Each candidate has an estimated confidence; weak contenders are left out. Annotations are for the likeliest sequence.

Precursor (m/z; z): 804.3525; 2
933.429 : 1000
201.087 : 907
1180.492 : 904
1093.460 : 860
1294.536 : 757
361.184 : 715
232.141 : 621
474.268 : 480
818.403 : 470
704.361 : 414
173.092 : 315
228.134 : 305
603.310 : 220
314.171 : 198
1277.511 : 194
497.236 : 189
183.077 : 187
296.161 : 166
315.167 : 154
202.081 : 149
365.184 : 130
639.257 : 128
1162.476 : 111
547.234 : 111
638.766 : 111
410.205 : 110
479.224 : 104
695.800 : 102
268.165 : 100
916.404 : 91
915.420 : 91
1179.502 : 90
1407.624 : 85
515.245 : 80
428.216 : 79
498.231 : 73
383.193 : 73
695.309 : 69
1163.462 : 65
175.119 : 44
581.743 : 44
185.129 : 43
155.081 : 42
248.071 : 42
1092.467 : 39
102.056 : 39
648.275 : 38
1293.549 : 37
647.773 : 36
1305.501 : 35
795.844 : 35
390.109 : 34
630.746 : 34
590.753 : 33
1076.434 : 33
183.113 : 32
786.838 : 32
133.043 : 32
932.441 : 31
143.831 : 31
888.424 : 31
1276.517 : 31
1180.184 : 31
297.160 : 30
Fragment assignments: 102.056 is a1 | 133.043 is Imm-C(cam) | 173.092 is a2 | 175.119 is y1 | 183.077 is b2-H2O | 185.129 is internal AL | 201.087 is b2 | 202.081 is internal NS | 228.134 is internal LN | 232.141 is y2 | 248.071 is internal SC[+57.0215] | 296.161 is b3-H2O | 314.171 is b3 | 315.167 is internal LNS | 361.184 is y3 | 390.109 is internal C[+57.0215]N[+0.9840]N | 410.205 is b4-H2O | 428.216 is b4 | 474.268 is y4 | 497.236 is b5-H2O | 515.245 is b5 | 547.234 is y9++ | 581.743 is y10-H2O++ | 590.753 is y10++ | 603.310 is y5 | 638.766 is y11-H2O++ | 639.257 is y11-NH3++ | 647.773 is y11++ | 648.275 is y11++ M+1 | 695.309 is y12-H2O++ | 695.800 is y12-NH3++ | 704.361 is y6 | 795.844 is precursor-NH3++ | 818.403 is y7 | 915.420 is y8-H2O | 916.404 is y8-NH3 | 933.429 is y8 | 1076.434 is y9-NH3 | 1093.460 is y9 | 1162.476 is y10-H2O | 1163.462 is y10-NH3 | 1180.492 is y10 | 1276.517 is y11-H2O | 1277.511 is y11-NH3 | 1294.536 is y11 | 1407.624 is y12
Best candidate: EALNSC[+57.0215]N[+0.9840]NTEIEGR 0.99
Matched intensity: 92%
Cleavages seen: 12 of 13
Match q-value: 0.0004
Protein: Nucleolin (NCL, P15771)
Location: 513-526
Residues the ladder does not order: E1-A2

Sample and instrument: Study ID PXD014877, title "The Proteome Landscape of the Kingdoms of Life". The sample: organism: Gallus gallus; fraction: high-pH fraction 7. The proteins underwent trypsin digestion. The spectra come from Q Exactive, and fragmentation was by HCD.